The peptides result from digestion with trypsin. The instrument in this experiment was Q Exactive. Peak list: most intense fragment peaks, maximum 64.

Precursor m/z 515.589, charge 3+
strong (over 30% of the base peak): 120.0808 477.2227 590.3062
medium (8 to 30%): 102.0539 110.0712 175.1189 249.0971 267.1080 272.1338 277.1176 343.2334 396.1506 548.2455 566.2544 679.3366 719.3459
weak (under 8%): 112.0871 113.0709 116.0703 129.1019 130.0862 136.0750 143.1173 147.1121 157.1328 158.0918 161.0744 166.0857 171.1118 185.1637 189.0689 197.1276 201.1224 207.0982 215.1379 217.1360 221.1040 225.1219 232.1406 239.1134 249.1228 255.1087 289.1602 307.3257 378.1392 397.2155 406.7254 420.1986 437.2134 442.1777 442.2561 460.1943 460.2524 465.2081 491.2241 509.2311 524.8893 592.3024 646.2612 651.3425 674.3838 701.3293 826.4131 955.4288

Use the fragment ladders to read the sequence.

The precursor at m/z 515.589, charge 3+, has a neutral mass of 1543.745 Da.

y series | from C-terminus | start H2O + H+ (19.018):
y1 175.1189: +156.1011 = R
y2 289.1602: +114.0413 = N
y3 420.1986: +131.0384 = M
y4 477.2227: +57.0241 = G
y5 590.3062: +113.0835 = L/I
y6 719.3459: +129.0397 = E
Subtracting the last y ion from MH+: 825.41 = a gap, left open

With a proton (1.007) as the starting point, the b ladder from the N-terminus reads:
b2 267.1080: +266.1007 = a gap, perhaps E + H
b3 396.1506: +129.0426 = E
b4 509.2311: +113.0805 = L/I
b5 566.2544: +57.0233 = G
b6 679.3366: +113.0822 = L/I
b7 826.4131: +147.0765 = F

Combined: (266.1007 Da)ELGLFELGMNR. These steps give only the mass of each gap. Mass does not tell L from I, so L stands for either.

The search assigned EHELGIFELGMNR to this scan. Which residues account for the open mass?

266.1007 Da is EH, whose residues add up to 266.102.
The peptide's calculated mass is 1543.745 Da.

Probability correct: 99%
Peak assignments: 102.0539: a1, 110.0712: immonium H, 112.0871: immonium R-NH3, 120.0808: immonium F, 143.1173: internal LG-CO, 158.0918: y1-NH3, 161.0744: internal GM-CO, 171.1118: internal LG, 175.1189: y1, 189.0689: internal GM, 239.1134: y4 2+, 249.0971: b2-H2O, 249.1228: internal FE-CO, 267.1080: b2, 272.1338: y2-NH3, 277.1176: internal FE, 289.1602: y2, 378.1392: b3-H2O, 396.1506: b3, 420.1986: y3, 437.2134: internal HELG, 460.1943: y4-NH3, 477.2227: y4, 491.2241: b4-H2O, 509.2311: b4, 548.2455: b5-H2O, 566.2544: b5, 590.3062: y5, 651.3425: a6, 679.3366: b6, 701.3293: y6-H2O, 719.3459: y6, 826.4131: b7